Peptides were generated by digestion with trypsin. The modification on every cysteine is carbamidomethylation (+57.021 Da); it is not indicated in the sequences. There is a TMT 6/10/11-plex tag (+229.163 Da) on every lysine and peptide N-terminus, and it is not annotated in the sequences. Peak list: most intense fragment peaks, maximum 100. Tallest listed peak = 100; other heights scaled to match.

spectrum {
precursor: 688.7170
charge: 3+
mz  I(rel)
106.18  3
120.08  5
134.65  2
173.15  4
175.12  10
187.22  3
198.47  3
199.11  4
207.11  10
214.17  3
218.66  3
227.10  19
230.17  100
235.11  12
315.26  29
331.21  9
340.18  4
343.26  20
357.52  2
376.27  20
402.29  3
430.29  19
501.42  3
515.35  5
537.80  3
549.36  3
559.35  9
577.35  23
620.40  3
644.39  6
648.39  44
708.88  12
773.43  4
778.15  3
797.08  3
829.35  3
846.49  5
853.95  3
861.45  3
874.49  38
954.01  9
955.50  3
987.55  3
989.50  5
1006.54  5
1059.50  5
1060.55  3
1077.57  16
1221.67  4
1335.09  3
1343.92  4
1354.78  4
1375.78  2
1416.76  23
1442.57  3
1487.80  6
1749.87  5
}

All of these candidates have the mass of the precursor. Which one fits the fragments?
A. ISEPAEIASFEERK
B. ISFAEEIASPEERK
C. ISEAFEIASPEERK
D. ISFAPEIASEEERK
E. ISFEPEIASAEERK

D fits best.

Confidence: confident
Fragment assignments:
m/z 376.27: y1
m/z 331.21: y3++
m/z 1006.54: y6
m/z 1077.57: y7
m/z 1416.76: y10
m/z 708.88: y10++
m/z 1487.80: y11
m/z 861.45: y13++
m/z 343.26: b1
m/z 430.29: b2
m/z 577.35: b3
m/z 648.39: b4
m/z 874.49: b6
m/z 515.35: y2-NH3
m/z 644.39: y3-NH3
m/z 773.43: y4-NH3
m/z 989.50: y6-NH3
m/z 1060.55: y7-NH3
m/z 559.35: b3-H2O
m/z 315.26: a1
m/z 402.29: a2
m/z 549.36: a3
m/z 846.49: a6
m/z 199.11: int PE-CO
m/z 207.11: int SF-CO
m/z 227.10: int PE
m/z 235.11: int SF
m/z 340.18: int PEI
m/z 120.08: immonium F
m/z 230.17: whole tag